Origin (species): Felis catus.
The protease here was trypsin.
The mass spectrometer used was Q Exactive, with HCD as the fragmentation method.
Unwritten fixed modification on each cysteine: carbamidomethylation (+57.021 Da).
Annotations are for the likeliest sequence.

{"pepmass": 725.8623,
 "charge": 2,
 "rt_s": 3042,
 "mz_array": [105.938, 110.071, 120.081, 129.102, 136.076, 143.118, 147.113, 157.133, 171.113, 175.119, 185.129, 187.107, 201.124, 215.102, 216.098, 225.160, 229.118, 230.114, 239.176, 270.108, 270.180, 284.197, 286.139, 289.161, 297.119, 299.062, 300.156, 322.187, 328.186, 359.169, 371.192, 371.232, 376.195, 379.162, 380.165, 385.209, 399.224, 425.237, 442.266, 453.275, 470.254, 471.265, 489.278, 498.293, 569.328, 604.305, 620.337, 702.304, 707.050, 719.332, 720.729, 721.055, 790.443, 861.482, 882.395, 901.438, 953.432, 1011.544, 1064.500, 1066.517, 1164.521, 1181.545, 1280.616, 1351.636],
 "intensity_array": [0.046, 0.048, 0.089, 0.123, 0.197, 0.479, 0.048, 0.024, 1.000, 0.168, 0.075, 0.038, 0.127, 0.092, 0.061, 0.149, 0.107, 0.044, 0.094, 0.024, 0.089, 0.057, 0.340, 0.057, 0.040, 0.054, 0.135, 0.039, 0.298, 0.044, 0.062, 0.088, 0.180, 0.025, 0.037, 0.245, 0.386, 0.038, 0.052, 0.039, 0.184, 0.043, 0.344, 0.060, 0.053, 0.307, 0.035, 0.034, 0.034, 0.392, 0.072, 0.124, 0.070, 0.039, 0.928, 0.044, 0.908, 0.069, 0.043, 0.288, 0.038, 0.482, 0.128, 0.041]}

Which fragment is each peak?
175.119 y1+
289.161 y2+
376.195 y3+
489.278 y4+
604.305 y5+
719.332 y6+
882.395 y7+
953.432 y8+
1066.517 y9+
1181.545 y10+
1280.616 y11+
1351.636 y12+
171.113 b2+
270.180 b3+
385.209 b4+
498.293 b5+
569.328 b6+
359.169 y3-NH3+
471.265 y4-H2O+
702.304 y6-NH3+
1164.521 y10-NH3+
143.118 a2+
157.133 internal-LA-CO
185.129 internal-LA
187.107 internal-VD-CO
201.124 internal-IS
215.102 internal-VD
229.118 internal-DL
286.139 internal-AVD
300.156 internal-DLA
328.186 internal-VDL
399.224 internal-AVDL
136.076 imm(Y)

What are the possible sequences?
VAVDLAYDDISNR
How sure: 0.99